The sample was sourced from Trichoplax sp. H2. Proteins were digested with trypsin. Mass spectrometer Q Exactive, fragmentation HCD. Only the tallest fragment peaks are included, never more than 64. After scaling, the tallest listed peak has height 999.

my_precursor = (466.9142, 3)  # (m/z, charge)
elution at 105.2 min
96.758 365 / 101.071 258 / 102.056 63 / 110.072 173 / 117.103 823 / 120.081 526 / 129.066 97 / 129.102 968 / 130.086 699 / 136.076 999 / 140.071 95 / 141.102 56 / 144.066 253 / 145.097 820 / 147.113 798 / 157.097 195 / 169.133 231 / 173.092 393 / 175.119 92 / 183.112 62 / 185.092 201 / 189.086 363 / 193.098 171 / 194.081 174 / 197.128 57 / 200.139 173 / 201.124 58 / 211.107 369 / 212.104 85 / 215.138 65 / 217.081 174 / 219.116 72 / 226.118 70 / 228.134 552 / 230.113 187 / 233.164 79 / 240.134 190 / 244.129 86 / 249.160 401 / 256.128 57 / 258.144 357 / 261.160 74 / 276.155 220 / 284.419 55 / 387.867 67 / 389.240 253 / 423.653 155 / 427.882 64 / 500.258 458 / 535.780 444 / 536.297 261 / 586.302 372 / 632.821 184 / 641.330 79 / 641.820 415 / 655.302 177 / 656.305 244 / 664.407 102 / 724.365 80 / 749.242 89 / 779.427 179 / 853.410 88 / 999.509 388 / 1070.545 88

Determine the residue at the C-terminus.
That is lysine (K).

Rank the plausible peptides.
VQTAGYDKFIEK
Certainty: 0.99

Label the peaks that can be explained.
136.08 (imm Y) | 129.10 (y_1-H2O+) | 145.10 (internal-TA-CO) | 147.11 (y_1+) | 130.09 (y_1-NH3+) | 228.13 (b_2+) | 120.08 (imm F) | 500.26 (y_8++) | 535.78 (y_9++) | 641.82 (y_11-NH3++) | 173.09 (internal-TA) | 999.51 (y_8+) | 586.30 (y_10++) | 211.11 (b_2-NH3+) | 258.14 (y_2-H2O+) | 536.30 (y_4+) | 101.07 (imm Q) | 389.24 (y_3+) | 276.16 (y_2+) | 230.11 (internal-QT) | 779.43 (y_6+) | 200.14 (a_2+) | 664.41 (y_5+) | 129.07 (internal-AG) | 1070.55 (y_9+) | 244.13 (internal-DK) | 212.10 (internal-QT-H2O) | 641.33 (y_11-H2O++) | 233.16 (internal-FI-CO) | 261.16 (internal-FI) | 102.06 (imm E)

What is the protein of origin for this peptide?
Uncharacterized protein (TRIADDRAFT_19184, B3RIY1, Trichoplax adhaerens), residues 80 to 91.

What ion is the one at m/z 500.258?
Assignment for m/z 500.258: y_8++, i.e. the last 8 residues (GYDKFIEK), charge 2+.

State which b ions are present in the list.
b2.